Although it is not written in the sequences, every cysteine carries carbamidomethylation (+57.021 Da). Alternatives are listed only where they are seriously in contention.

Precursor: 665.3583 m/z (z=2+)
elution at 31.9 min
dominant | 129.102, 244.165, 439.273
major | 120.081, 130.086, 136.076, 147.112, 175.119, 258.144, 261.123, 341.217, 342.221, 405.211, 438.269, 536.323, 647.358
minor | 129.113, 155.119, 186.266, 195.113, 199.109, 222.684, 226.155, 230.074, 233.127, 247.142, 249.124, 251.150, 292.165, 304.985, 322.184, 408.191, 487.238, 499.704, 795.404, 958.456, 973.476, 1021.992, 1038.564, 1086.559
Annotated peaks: 147.112 = y1 +K, 244.165 = y2 +P, 1038.564 = y10, 292.165 = b2 +KY, 973.476 = b9, 487.238 = b9++, 1086.559 = b10 +L, 129.102 = y1-H2O, 130.086 = y1-NH3, 226.155 = y2-H2O, 136.076 = immonium Y
Call: KYASSAN(deam)LHLPK
Estimated confidence: uncertain

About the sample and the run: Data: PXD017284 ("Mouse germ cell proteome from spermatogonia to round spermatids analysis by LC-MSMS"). The material is from Mus musculus. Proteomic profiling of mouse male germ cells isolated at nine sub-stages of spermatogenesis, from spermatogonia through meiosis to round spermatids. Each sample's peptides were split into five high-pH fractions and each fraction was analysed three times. Experimental condition: material: male germ cells; fraction: fraction 3. Protease for the digest: trypsin. The measurements used Q Exactive HF as the mass spectrometer and HCD for fragmentation.